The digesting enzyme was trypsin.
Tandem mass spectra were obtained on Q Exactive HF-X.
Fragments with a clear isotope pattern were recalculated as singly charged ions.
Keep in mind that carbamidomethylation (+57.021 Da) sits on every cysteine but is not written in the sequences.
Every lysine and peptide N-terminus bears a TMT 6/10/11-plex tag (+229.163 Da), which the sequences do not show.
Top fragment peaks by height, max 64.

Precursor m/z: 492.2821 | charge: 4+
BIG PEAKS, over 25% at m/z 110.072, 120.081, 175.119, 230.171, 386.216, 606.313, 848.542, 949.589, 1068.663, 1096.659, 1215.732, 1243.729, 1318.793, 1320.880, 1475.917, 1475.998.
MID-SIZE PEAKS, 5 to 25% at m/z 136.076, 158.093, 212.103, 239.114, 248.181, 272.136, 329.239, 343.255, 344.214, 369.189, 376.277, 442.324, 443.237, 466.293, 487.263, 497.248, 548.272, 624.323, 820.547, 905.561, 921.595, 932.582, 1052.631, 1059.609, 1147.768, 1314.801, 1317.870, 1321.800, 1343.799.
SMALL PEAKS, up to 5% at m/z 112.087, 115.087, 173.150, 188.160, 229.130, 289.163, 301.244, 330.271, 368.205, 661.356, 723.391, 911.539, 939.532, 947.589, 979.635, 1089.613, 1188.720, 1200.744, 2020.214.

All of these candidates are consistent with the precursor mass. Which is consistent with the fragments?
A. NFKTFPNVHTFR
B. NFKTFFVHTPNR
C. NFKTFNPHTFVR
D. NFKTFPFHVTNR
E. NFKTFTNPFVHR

Answer: B (NFKTFFVHTPNR).

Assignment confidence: very strong
Fragment annotation: 175.119 -> y1, 289.163 -> y2, 386.216 -> y3, 487.263 -> y4, 624.323 -> y5, 723.391 -> y6, 344.214 -> b1, 848.542 -> b3, 949.589 -> b4, 1096.659 -> b5, 1243.729 -> b6, 158.093 -> y1-NH3, 272.136 -> y2-NH3, 368.205 -> y3-H2O, 369.189 -> y3-NH3, 606.313 -> y5-H2O, 466.293 -> b4-H2O++, 820.547 -> a3, 921.595 -> a4, 1068.663 -> a5, 1215.732 -> a6, 212.103 -> int PN, 239.114 -> int HT, 110.072 -> imm(H), 112.087 -> imm(R-NH3), 120.081 -> imm(F), 230.171 -> whole tag